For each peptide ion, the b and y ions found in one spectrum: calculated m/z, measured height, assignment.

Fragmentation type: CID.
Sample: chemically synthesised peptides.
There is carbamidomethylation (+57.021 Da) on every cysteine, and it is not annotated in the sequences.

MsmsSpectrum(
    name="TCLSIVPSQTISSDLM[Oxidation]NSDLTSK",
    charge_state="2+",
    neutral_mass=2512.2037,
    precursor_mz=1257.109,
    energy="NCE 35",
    x=[575.286, 650.336, 657.298, 674.354, 764.378, 911.414, 920.436, 969.970, 986.498, 1024.498, 1026.512, 1070.028, 1087.545, 1126.570, 1139.525, 1200.629, 1226.557, 1313.589, 1426.673, 1489.720, 1527.721, 1742.811, 1749.840, 1839.864, 1938.932],
    rel_int=[2, 1, 1, 5, 3, 3, 9, 7, 2, 5, 2, 2, 2, 3, 4, 5, 9, 19, 6, 1, 7, 3, 2, 100, 15],
    ion=["b5", "y6", "y12++", "b6", "y7", "y8", "y17++", "y18++", "b9", "y9", "y19++", "y20++", "b10", "y21++", "y10", "b11", "y11", "y12", "y13", "b14", "y14", "y16", "b16", "y17", "y18"]
)

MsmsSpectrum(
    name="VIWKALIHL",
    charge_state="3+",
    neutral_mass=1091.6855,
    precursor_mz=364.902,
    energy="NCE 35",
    x=[213.160, 382.245, 440.774, 481.303, 497.316, 566.366],
    rel_int=[8, 2, 100, 2, 18, 3],
    ion=["b2", "y3", "y7++", "b8++", "y8++", "y5"]
)

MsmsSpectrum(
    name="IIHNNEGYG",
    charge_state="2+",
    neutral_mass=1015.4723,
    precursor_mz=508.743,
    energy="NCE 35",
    x=[239.103, 239.642, 296.124, 361.185, 364.234, 389.696, 425.167, 471.227, 478.277, 592.320, 653.253, 721.363, 778.384, 790.311, 941.448],
    rel_int=[18, 1, 7, 2, 6, 5, 3, 100, 3, 7, 3, 23, 48, 5, 1],
    ion=["y2", "b4++", "y3", "b6++", "b3", "b7++", "y4", "b8++", "b4", "b5", "y6", "b6", "b7", "y7", "b8"]
)

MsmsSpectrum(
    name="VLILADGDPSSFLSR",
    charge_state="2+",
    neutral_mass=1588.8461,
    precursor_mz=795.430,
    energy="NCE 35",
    x=[262.151, 326.244, 375.235, 397.214, 439.328, 454.727, 483.238, 510.365, 522.303, 576.270, 609.336, 625.392, 632.812, 682.413, 689.354, 696.367, 745.896, 908.447, 965.469, 981.525, 1068.557, 1080.496, 1151.533, 1215.626, 1264.617, 1328.710, 1377.701, 1415.742],
    rel_int=[7, 24, 11, 18, 16, 2, 2, 24, 12, 4, 10, 27, 13, 13, 53, 6, 4, 27, 71, 5, 5, 100, 88, 8, 35, 12, 5, 4],
    ion=["y2", "b3", "y3", "y7++", "b4", "y8++", "y9++", "b5", "y4", "y11++", "y5", "b6", "y12++", "b7", "y13++", "y6", "y14++", "y8", "y9", "b10", "b11", "y10", "y11", "b12", "y12", "b13", "y13", "b14"]
)

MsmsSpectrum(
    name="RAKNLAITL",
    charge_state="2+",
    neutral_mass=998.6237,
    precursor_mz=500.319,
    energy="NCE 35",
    x=[228.146, 233.150, 292.187, 327.706, 346.234, 356.240, 384.248, 417.271, 422.269, 434.772, 470.283, 530.355, 583.367, 644.398, 654.405, 767.489, 843.530, 868.536],
    rel_int=[5, 52, 4, 12, 6, 8, 60, 7, 4, 47, 16, 1, 17, 2, 31, 100, 2, 4],
    ion=["b2", "y2", "b5++", "b6++", "y3", "b3", "b7++", "y4", "y8++", "b8++", "b4", "y5", "b5", "y6", "b6", "b7", "y8", "b8"]
)

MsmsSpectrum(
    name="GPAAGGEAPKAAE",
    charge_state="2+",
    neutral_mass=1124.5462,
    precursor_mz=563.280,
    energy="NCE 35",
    x=[219.098, 226.119, 290.135, 297.156, 354.177, 411.199, 418.230, 450.725, 454.235, 486.243, 489.754, 515.282, 534.770, 540.241, 586.320, 611.278, 708.331, 715.362, 772.384, 829.405, 836.426, 900.442, 907.463, 971.479, 978.500],
    rel_int=[4, 14, 3, 27, 16, 8, 6, 2, 12, 3, 45, 60, 12, 33, 39, 40, 3, 18, 44, 100, 9, 31, 14, 9, 23],
    ion=["y2", "b3", "y3", "b4", "b5", "b6", "y4", "y10++", "b11++", "y11++", "b12++", "y5", "y12++", "b7", "y6", "b8", "b9", "y7", "y8", "y9", "b10", "y10", "b11", "y11", "b12"]
)

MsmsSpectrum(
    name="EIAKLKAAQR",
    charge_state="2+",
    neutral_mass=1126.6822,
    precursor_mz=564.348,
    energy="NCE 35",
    x=[175.119, 243.134, 303.178, 343.719, 374.215, 407.767, 442.266, 443.285, 445.252, 499.827, 555.350, 573.347, 686.431, 814.526, 885.563, 953.578],
    rel_int=[2, 1, 1, 3, 3, 6, 2, 15, 12, 11, 100, 17, 18, 3, 4, 2],
    ion=["y1", "b2", "y2", "y6++", "y3", "y7++", "b4", "y8++", "y4", "y9++", "b5", "y5", "y6", "y7", "y8", "b9"]
)

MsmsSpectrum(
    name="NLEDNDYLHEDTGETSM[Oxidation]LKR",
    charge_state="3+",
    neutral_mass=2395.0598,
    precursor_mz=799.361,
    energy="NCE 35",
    x=[228.134, 357.177, 376.210, 469.242, 472.204, 519.766, 577.280, 586.247, 641.801, 650.365, 701.274, 710.330, 751.413, 758.813, 766.872, 848.404, 905.917, 937.477, 962.939, 1020.452, 1038.525, 1084.974, 1114.480, 1141.516, 1358.550],
    rel_int=[1, 3, 1, 2, 1, 7, 2, 1, 4, 2, 3, 9, 4, 4, 6, 12, 7, 2, 18, 43, 4, 100, 2, 2, 3],
    ion=["b2", "b3", "y6++", "y8++", "b4", "y9++", "y10++", "b5", "y11++", "y5", "b6", "y12++", "y6", "b13++", "y13++", "y14++", "y15++", "y8", "y16++", "y17++", "y9", "y18++", "b9", "y19++", "b11"]
)